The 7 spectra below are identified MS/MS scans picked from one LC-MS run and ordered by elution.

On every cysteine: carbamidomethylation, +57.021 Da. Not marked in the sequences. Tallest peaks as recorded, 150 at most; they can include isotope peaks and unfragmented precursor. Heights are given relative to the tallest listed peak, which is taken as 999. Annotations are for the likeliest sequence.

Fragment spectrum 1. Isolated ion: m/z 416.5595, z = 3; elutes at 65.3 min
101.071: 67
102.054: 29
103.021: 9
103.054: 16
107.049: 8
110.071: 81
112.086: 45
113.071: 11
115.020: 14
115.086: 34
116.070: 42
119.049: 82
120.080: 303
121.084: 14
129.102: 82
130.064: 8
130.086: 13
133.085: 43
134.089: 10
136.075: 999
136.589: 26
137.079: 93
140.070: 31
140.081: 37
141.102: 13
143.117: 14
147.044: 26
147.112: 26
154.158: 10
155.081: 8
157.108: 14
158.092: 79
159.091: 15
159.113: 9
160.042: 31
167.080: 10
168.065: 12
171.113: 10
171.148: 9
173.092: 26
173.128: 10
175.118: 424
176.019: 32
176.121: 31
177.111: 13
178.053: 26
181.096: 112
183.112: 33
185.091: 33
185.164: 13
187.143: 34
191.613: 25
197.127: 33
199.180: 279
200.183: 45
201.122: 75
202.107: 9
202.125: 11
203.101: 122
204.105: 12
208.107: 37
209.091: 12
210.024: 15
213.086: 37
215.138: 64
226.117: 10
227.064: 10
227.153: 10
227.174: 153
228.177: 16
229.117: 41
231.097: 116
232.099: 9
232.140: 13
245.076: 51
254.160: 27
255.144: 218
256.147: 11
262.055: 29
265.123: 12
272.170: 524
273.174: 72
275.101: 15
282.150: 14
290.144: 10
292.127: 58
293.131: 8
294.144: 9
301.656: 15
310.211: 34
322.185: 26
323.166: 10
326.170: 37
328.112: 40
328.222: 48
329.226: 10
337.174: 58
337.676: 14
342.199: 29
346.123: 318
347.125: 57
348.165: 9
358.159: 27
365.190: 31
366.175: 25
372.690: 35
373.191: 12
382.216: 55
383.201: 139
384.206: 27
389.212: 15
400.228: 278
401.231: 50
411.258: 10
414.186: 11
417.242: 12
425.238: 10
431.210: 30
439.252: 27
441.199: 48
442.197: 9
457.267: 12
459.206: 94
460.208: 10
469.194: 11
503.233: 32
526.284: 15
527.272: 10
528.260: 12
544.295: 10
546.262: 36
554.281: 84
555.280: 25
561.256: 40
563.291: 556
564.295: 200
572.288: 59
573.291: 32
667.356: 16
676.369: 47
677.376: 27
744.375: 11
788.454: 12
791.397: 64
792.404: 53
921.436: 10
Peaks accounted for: y1 +R (175.118), y2 +P (272.170), y2^2+ (136.589), y3 +Q (400.228), y4 +Y (563.291), y4^2+ (282.150), y5 +I (676.369), y6 +D (791.397), b2 +LL (227.174), b3 +T (328.222), b4 +E (457.267), b5 +D (572.288), y1-H2O (157.108), y1-NH3 (158.092), y2-H2O (254.160), y2-NH3 (255.144), y3-H2O (382.216), y3-NH3 (383.201), y4-NH3 (546.262), b3-H2O (310.211), b4-H2O (439.252), b5-H2O (554.281), b6-H2O (667.356), a2 (199.180), a5 (544.295), internal LT-CO (187.143), internal LT-H2O (197.127), internal DI-CO (201.122), internal TE-CO (203.101), internal TE-H2O (213.086), internal LT (215.138), internal QP (226.117), internal ED-H2O (227.064), internal DI (229.117), internal TE (231.097), internal ED (245.076), internal YQ (292.127), internal TED-H2O (328.112), internal TED (346.123), internal EDI (358.159), internal LTED (459.206), immonium Q (101.071), immonium E (102.054), immonium R-NH3 (112.086), immonium Y (136.075), immonium Y iso1 (137.079), y1 iso1 (176.121), a2 iso1 (200.183), internal DI-CO iso1 (202.125), internal TE-CO iso1 (204.105), b2 iso1 (228.177), internal TE iso1 (232.099), y2-NH3 iso1 (256.147), y2 iso1 (273.174), internal YQ iso1 (293.131), b3 iso1 (329.226), internal TED iso1 (347.125), y3-NH3 iso1 (384.206), y3 iso1 (401.231), internal LTED iso1 (460.208), b5-H2O iso1 (555.280), y4 iso1 (564.295), b5 iso1 (573.291), y5 iso1 (677.376), y6 iso1 (792.404)
Rank 1: LLTEDIYQPR
Certainty: 99%
Modified residues: none; Chemical formula: C56H90N14O18; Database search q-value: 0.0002; Organism: Bos taurus

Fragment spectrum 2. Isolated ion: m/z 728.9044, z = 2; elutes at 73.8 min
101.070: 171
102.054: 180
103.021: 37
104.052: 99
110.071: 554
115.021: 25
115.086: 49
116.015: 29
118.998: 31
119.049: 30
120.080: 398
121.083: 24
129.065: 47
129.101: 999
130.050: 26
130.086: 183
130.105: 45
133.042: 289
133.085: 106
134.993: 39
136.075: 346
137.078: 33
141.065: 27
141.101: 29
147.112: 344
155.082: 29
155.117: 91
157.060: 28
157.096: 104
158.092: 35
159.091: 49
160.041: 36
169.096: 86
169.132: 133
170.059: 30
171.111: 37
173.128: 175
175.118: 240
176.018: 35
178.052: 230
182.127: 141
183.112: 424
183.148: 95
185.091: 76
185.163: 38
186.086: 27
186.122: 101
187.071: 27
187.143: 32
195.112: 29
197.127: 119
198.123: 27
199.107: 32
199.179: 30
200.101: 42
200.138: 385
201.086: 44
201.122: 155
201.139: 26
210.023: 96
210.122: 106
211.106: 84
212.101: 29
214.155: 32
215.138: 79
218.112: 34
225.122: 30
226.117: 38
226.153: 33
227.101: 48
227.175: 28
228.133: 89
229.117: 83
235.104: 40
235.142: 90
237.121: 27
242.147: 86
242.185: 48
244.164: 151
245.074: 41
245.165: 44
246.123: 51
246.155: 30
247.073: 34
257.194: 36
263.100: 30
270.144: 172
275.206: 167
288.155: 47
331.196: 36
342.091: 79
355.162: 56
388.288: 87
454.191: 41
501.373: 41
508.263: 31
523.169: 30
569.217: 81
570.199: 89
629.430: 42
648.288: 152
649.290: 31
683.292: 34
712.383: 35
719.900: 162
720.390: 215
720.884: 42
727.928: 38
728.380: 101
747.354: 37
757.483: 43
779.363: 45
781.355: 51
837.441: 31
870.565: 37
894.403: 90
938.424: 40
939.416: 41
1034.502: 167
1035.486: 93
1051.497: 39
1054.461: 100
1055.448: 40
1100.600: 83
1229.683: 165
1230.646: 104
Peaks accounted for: y1 +K (147.112), y2 +K (275.206), y3 +L (388.288), y4 +L (501.373), y5 +Q (629.430), y6 +Q (757.483), y7 +I (870.565), b2 +QV (228.133), y1-H2O (129.101), y1-NH3 (130.086), y2-H2O (257.194), b2-H2O (210.122), b2-NH3 (211.106), b4-H2O (454.191), b5-H2O (569.217), b5-NH3 (570.199), b9-H2O (1051.497), a1 (101.070), a2 (200.138), precursor-H2O^2+ (719.900), precursor-NH3^2+ (720.390), immonium E (102.054), y1-H2O iso1 (130.105)
Rank 1: QVEDDIQQLLKK
Certainty: 99%
Modified residues: none; Chemical formula: C63H109N17O22; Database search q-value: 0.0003; Organism: Mus musculus

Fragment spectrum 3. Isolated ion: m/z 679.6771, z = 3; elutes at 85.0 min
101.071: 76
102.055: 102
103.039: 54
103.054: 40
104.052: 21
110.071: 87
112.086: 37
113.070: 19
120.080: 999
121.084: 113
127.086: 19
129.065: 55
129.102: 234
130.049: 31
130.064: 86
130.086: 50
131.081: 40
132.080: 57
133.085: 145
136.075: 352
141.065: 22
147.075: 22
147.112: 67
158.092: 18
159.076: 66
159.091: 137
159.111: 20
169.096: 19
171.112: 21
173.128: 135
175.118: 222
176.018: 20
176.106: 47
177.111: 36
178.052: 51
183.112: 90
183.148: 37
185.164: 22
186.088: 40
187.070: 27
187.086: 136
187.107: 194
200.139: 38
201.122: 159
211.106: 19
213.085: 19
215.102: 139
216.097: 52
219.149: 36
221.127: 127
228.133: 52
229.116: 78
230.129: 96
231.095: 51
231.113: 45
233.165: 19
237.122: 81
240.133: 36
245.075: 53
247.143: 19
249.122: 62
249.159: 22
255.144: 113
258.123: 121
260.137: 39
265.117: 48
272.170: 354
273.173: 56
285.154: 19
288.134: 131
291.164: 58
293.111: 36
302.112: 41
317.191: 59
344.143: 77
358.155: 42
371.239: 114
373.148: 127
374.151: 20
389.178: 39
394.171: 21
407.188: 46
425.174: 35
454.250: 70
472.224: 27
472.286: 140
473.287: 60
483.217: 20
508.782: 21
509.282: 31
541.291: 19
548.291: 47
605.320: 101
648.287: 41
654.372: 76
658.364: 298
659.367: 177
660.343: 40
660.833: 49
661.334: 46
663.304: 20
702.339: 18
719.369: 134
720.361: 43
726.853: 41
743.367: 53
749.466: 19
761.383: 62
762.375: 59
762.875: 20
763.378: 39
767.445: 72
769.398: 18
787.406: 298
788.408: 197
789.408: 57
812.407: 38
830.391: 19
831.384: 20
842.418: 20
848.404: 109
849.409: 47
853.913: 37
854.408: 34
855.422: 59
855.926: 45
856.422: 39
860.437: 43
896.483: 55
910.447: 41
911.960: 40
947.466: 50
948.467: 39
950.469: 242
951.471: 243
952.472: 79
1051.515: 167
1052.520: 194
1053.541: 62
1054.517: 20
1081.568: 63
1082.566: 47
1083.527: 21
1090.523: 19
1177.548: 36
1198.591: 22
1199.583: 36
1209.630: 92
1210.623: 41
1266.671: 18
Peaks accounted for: y1 +R (175.118), y3 +AA (317.191), y4 +H (454.250), y6 +SL (654.372), y7 +L (767.445), y8 +E (896.483), y10 +GQ (1081.568), y10^2+ (541.291), y12 +GA (1209.630), y12^2+ (605.320), b2 +AW (258.123), b3 +D (373.148), b4 +V (472.224), y1-NH3 (158.092), y13-H2O^2+ (660.343), y13-NH3^2+ (660.833), a2 (230.129), immonium Q (101.071), immonium E (102.055), immonium H (110.071), immonium R-NH3 (112.086), immonium W (159.091), b3 iso1 (374.151), y13-NH3^2+ iso1 (661.334), y10 iso1 (1082.566)
Rank 1: AWDVEVQGAGQELSLHAAR
Certainty: 99%
Modified residues: none; Chemical formula: C88H137N27O29; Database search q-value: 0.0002; Organism: Mus musculus

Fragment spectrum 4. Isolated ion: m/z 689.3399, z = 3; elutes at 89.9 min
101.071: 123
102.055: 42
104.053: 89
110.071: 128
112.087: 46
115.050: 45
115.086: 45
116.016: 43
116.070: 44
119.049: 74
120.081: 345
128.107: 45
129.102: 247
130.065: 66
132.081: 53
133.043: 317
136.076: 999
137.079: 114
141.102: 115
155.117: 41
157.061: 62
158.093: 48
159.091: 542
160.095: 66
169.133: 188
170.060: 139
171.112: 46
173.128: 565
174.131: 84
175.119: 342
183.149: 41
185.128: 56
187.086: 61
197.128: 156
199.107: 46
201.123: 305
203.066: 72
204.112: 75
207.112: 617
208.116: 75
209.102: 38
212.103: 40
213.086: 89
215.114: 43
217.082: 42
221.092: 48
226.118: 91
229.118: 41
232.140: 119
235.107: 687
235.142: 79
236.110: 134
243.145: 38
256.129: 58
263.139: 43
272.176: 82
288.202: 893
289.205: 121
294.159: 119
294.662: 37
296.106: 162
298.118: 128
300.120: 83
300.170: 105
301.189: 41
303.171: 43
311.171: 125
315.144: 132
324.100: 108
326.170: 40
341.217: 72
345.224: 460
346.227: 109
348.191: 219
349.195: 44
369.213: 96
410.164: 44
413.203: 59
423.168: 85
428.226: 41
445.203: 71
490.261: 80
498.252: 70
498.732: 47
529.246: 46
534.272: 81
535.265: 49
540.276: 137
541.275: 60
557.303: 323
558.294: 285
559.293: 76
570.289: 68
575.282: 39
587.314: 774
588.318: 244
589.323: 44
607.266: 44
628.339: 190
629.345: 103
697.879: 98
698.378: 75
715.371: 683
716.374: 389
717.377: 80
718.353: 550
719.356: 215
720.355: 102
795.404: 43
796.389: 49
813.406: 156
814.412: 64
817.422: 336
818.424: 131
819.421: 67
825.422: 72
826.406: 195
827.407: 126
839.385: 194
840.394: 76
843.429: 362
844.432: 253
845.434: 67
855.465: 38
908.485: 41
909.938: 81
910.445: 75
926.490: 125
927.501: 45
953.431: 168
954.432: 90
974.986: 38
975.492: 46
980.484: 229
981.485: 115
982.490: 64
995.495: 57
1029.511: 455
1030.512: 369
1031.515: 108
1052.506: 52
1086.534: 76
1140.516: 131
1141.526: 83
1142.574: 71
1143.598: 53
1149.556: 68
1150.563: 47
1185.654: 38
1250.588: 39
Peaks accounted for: y1 +R (175.119), y2 +L (288.202), y4 +SD (490.261), y5 +P (587.314), y5^2+ (294.159), y6 +M (718.353), y7 +V (817.422), y8 +Y (980.484), y9 +C (1140.516), b2 +SD (203.066), b4 +NK (445.203), b8 (813.406), b9 +I (926.490), y1-NH3 (158.093), y5-NH3 (570.289), b5-H2O (540.276), b8-H2O (795.404), b8-NH3 (796.389), b9-H2O (908.485), internal PTG (256.129), internal PSD (300.120), internal LPTG (369.213), internal PSDL (413.203), internal CYV (423.168), internal PTGIC (529.246), immonium M (104.053), immonium R-NH3 (112.087), immonium C(cam) (133.043), immonium Y (136.076), immonium Y iso1 (137.079), y2 iso1 (289.205), y5^2+ iso1 (294.662), b5-H2O iso1 (541.275), y5 iso1 (588.318), y5 iso2 (589.323), y6 iso1 (719.356), y6 iso2 (720.355), b8 iso1 (814.412), y7 iso1 (818.424), y7 iso2 (819.421), b9 iso1 (927.501), y8 iso1 (981.485), y8 iso2 (982.490), y9 iso1 (1141.526)
Rank 1: SDNKLPTGICYVMPSDLR
Certainty: 99%
Modified residues: only the fixed ones; Chemical formula: C88H144N24O29S2; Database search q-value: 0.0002; Organism: Mus musculus

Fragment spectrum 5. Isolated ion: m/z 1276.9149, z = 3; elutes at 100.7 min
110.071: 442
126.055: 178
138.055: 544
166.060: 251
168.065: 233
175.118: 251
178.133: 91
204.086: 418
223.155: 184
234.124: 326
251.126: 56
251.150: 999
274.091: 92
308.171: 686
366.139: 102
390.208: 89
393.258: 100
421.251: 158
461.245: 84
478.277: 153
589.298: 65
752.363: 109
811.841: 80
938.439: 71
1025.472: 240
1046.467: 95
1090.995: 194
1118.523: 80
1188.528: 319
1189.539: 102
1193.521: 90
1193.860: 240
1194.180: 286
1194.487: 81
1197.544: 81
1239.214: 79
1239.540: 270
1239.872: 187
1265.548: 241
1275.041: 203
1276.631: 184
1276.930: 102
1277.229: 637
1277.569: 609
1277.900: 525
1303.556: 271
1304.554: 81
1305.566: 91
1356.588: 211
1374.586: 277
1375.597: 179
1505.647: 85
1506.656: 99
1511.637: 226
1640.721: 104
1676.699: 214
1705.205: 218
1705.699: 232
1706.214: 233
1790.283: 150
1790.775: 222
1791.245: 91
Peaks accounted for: y1 +R (175.118), y4 +GSA (390.208), y5 +A (461.245), y6 +Q (589.298), y7 +Y (752.363), y8 +W (938.439), y9 +S (1025.472), y10 +Y (1188.528), y11 +D (1303.556), y12 +A (1374.586), y13 +H (1511.637), y26^2+ (1505.647), y32^3+ (1193.521), y33^3+ +H (1239.214), b2 +LH (251.150), b3 +G (308.171), b4 +L (421.251), b5 +G (478.277), b11 (1118.523), y12-H2O (1356.588), y14-NH3^2+ (811.841), y21-NH3^2+ (1197.544), y22-H2O^2+ (1265.548), a2 (223.155), a4 (393.258), immonium H (110.071), y10 iso1 (1189.539), y32^3+ iso1 (1193.860), y33^3+ iso1 (1239.540), y33^3+ iso2 (1239.872), y11 iso1 (1304.554), y11 iso2 (1305.566), y12 iso1 (1375.597)
Rank 1: LHGLGPEDEGIYHCAPSAWVQHADYSWYQAGSAR
Certainty: 90%
Modified residues: only the fixed ones; Chemical formula: C171H238N48O52S; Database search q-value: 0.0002; Organism: Mus musculus

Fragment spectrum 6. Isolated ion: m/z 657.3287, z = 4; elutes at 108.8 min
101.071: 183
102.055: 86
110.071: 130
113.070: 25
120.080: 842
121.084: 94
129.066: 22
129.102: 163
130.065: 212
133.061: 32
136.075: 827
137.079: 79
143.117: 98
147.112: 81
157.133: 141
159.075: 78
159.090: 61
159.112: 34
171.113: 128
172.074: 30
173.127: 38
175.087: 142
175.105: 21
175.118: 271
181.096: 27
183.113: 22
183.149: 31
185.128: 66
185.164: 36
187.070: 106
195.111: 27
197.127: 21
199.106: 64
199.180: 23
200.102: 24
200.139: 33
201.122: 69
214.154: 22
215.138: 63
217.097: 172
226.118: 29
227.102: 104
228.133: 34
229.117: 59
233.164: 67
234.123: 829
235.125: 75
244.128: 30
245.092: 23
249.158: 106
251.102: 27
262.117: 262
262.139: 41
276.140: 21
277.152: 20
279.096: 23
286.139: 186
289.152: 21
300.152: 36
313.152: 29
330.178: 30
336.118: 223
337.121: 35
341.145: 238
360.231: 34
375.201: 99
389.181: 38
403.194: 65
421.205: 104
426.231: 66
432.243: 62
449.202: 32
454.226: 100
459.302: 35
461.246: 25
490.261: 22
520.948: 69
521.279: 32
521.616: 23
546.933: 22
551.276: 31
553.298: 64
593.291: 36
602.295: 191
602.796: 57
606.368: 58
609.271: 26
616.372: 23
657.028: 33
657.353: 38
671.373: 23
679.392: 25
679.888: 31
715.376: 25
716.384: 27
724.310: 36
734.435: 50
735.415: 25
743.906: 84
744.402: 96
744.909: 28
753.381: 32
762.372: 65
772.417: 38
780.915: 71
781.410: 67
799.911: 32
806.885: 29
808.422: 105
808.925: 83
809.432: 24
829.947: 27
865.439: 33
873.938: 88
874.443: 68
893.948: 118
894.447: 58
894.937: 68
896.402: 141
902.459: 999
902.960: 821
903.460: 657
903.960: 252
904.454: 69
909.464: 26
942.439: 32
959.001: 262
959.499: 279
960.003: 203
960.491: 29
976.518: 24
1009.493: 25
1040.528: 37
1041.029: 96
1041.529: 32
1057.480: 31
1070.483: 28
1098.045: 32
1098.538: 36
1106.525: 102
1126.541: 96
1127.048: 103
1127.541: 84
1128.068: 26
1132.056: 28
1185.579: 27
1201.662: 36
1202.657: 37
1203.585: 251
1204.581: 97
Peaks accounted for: y1 +R (175.118), y3 +GK (360.231), y4 +V (459.302), y5 +F (606.368), y6 +Q (734.435), y10 (1201.662), y11^2+ +R (679.392), y12^2+ +E (743.906), y13^2+ +E (808.422), y14^2+ +M (873.938), y15^2+ +G (902.459), y16^2+ +I (959.001), y17^2+ +Y (1040.528), y18^2+ +D (1098.045), y19^2+ +G (1126.541), b2 +NF (262.117), b3 +I (375.201), y13-NH3^2+ (799.911), y14-NH3^2+ (865.439), y15-NH3^2+ (893.948), b2-NH3 (245.092), a2 (234.123), internal IG-CO (143.117), internal IG (171.113), internal PE-CO (199.106), internal PE (227.102), internal YI-CO (249.158), internal DY-CO (251.102), internal YI (277.152), internal DY (279.096), internal IGD (286.139), internal GDY (336.118), internal IGDY (449.202), immonium Q (101.071), immonium E (102.055), immonium F (120.080), immonium Y (136.075), immonium F iso1 (121.084), immonium Y iso1 (137.079), a2 iso1 (235.125), internal GDY iso1 (337.121), y11^2+ iso1 (679.888), y12^2+ iso1 (744.402), y12^2+ iso2 (744.909), y13^2+ iso1 (808.925), y13^2+ iso2 (809.432), y14^2+ iso1 (874.443), y15-NH3^2+ iso1 (894.447), y15^2+ iso1 (902.960), y15^2+ iso2 (903.460), y15^2+ iso3 (903.960), y16^2+ iso1 (959.499), y16^2+ iso2 (960.003), y18^2+ iso1 (1098.538), y19^2+ iso1 (1127.048), y19^2+ iso2 (1127.541), y10 iso1 (1202.657)
Rank 1: NFIGDYIGMEERPELQQFVGKR
Certainty: 90%
Modified residues: none; Chemical formula: C117H180N32O35S; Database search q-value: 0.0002; Organism: Mus musculus

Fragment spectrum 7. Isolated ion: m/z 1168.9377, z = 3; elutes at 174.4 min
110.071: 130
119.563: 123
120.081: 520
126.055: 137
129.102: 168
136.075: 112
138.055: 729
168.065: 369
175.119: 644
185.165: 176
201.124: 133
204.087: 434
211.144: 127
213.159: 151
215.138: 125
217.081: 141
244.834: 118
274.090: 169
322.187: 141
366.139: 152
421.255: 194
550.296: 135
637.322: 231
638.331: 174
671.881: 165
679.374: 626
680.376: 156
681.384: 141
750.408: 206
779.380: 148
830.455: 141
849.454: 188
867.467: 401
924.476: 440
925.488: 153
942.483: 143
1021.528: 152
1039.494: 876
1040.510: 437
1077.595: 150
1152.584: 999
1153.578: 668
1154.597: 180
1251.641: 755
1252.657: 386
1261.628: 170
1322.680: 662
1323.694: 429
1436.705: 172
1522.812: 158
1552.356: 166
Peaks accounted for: y1 +R (175.119), y2 +F (322.187), y3 +V (421.255), y4 +E (550.296), y5 +S (637.322), y6 +L (750.408), y8 +SS (924.476), y9 +D (1039.494), y10 +L (1152.584), y11 +V (1251.641), y12 +A (1322.680), y14 +SL (1522.812), b2 +LV (213.159), b8 (867.467), b10 +PL (1077.595), b8-H2O (849.454), a2 (185.165), internal SL (201.124), internal PL (211.144), internal LT (215.138), internal SE (217.081), immonium H (110.071), immonium F (120.081), y5 iso1 (638.331), y8 iso1 (925.488), y10 iso1 (1153.578), y12 iso1 (1323.694)
Rank 1: LVFSPHSVPLLTSLSEDCSLAVLDSSLSEVFR
Certainty: 90%
Modified residues: only the fixed ones; Chemical formula: C156H250N38O51S; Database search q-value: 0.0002; Organism: Mus musculus

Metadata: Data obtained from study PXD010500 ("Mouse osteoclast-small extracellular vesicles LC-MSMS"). The origin of the sample is Mus musculus. Sample details: strain: RAW264.7; material: small extracellular vesicles from maturing osteoclasts; treatment: RANKL 100 ng/mL and M-CSF 10 ng/mL; medium: alpha-MEM with 10% FBS; extract: 100,000 g pellet, tryptic digest. Proteins were cut into peptides with trypsin. Mass spectrometer: Q Exactive.